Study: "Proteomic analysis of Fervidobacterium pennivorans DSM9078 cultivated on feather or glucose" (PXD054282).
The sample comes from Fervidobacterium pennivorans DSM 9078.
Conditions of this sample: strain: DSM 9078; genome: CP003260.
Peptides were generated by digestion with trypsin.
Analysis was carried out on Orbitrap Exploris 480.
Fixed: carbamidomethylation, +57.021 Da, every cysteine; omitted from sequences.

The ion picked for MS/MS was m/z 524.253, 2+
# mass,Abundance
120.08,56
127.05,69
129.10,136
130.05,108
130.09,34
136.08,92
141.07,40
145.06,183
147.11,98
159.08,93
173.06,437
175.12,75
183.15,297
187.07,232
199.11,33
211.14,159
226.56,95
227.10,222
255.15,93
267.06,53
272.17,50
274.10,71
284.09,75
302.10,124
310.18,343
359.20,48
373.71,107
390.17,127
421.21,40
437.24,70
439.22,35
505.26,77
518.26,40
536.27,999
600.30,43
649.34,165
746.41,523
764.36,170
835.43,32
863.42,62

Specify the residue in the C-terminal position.
The residue is lysine (K).

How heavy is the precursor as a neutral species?
It is 1046.491 Da, since (m/z − 1.00728) × 2 gives that value.

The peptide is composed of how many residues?
Residues: 9.

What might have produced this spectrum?
1. DGEPLPEYK - 99%

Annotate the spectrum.
129.10 is y1-H2O+, 130.09 is y1-NH3+, 136.08 is imm. Y, 145.06 is a2+, 147.11 is y1+, 159.08 is int. GE-CO, 173.06 is b2+, 183.15 is int. PL-CO, 187.07 is int. GE, 199.11 is int. EP-CO, 211.14 is int. PL, 227.10 is int. EP, 274.10 is a3+, 284.09 is b3-H2O+, 302.10 is b3+, 310.18 is y2+, 373.71 is y6++, 390.17 is int. PEY, 421.21 is y3-H2O+, 437.24 is int. EPLP, 439.22 is y3+, 518.26 is y4-H2O+, 536.27 is y4+, 600.30 is int. PLPEY, 746.41 is y6+

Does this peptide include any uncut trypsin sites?
Count: 0.